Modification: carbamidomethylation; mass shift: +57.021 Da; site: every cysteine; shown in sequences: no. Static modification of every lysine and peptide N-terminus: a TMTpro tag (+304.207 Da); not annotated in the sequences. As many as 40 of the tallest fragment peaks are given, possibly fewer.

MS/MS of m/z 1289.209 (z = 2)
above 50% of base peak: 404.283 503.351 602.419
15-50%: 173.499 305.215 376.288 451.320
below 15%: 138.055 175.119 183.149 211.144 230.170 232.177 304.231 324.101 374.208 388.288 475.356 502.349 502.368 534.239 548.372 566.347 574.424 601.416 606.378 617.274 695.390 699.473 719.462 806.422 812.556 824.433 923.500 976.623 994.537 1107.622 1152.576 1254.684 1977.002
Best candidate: VVVPIYCTSFLAVEEDK 99%
PTMs: only the fixed ones
Chemical formula: C106[13C]14H191N21[15N]4O34S
Theoretical neutral mass: 2576.4057 Da
Explained intensity: 85%
Bonds covered: 13 of 16
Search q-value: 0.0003
From protein: Calcium homeostasis endoplasmic reticulum protein (Cherp, D3ZAX5)
Species: Rattus norvegicus
Precursor neutral mass: 2576.403 Da
Annotated peaks: y1 (451.320); y2 (566.347); y3 (695.390); y4 (824.433); y5 (923.500); y6 (994.537); y7 (1107.622); y8 (1254.684); b1 (404.283); b2 (503.351); b3 (602.419); b4 (699.473); b5 (812.556); y4-18 (806.422); a1 (376.288); a2 (475.356); a3 (574.424); internal PI-28 (183.149); internal PI (211.144); internal YC (324.101); internal PIY (374.208); internal PIYC (534.239); tag ion (305.215)

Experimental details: The sample was sourced from Rattus norvegicus. Recorded for this sample: material: whole brain. The protease here was trypsin. The instrument in this experiment was Orbitrap Fusion; ions were fragmented by HCD.